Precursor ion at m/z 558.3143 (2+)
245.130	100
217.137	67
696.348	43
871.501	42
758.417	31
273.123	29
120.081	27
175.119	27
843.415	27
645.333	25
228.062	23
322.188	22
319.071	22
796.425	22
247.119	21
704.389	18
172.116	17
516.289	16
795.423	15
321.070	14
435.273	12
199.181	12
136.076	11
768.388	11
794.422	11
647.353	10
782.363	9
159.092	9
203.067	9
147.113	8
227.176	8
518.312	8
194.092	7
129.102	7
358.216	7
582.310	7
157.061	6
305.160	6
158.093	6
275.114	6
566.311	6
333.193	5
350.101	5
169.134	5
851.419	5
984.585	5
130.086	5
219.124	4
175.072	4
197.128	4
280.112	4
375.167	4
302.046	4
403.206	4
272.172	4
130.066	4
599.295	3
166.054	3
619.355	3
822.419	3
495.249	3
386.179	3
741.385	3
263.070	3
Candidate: MILLEINNR
Confidence in the match: 99%
Formula: C48H86N14O14S | Calculated monoisotopic mass: 1114.6169 Da | Precursor error: -2.5 ppm | Matched intensity: 38% | From protein: Arp2/3 complex 34 kDa subunit (A0A8R1WKH7) | Position in protein: 1-9 | Observed mass: 1114.614 Da
Ions assigned:
ion	m/z
y1-NH3	158.093
y1	175.119
a2	217.137
b2	245.130
b3	358.216
y3-NH3	386.179
y3	403.206
y4	516.289
y5	645.333
y6-NH3	741.385
y6	758.417
y7	871.501
y8	984.585
Probably co-isolated: SDM[+15.9949]WM[+15.9949]IFR (2+, m/z 559.25): b2 203.067, y2 322.188, b3 350.101, y3 435.273, y4 582.310, y5 768.388

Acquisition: Organism: Bombyx mori. Proteolytic enzyme: trypsin. Spectra from Orbitrap Exploris 480, fragmentation method HCD.